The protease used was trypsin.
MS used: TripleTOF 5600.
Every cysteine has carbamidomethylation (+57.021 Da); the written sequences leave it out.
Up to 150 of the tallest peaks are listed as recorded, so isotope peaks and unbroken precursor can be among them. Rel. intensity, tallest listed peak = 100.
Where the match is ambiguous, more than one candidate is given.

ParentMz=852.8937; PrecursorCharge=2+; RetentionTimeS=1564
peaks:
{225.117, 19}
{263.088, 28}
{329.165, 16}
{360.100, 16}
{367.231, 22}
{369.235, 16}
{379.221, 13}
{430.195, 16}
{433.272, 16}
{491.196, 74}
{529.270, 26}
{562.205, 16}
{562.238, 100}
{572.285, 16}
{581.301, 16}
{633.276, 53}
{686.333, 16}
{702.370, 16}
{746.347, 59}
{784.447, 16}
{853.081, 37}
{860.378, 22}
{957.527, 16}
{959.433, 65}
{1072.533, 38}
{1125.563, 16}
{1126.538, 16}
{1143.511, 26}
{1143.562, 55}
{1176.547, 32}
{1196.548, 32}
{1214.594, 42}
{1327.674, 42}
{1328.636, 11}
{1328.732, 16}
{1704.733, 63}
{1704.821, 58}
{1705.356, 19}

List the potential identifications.
TNVDVSDEVLAALDDE
Confidence: confident
Other candidates: none in contention

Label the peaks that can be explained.
y2 at 263.088, y3-H2O at 360.100, b4 at 430.195, y4 at 491.196, b5 at 529.270, y5 at 562.238, y6 at 633.276, y7 at 746.347, b8 at 860.378, b9 at 959.433, b10 at 1072.533, b11-H2O at 1125.563, b11-NH3 at 1126.538, b11 at 1143.562, y11 at 1176.547, b12 at 1214.594, b13 at 1327.674

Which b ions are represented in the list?
b4, b5, b8, b9, b10, b11, b12 and b13.

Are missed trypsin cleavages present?
Missed sites: 0.

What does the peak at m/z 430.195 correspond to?
m/z 430.195: b4, the first 4 residues (TNVD), charge 1+.

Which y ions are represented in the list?
y2, y4, y5, y6, y7 and y11.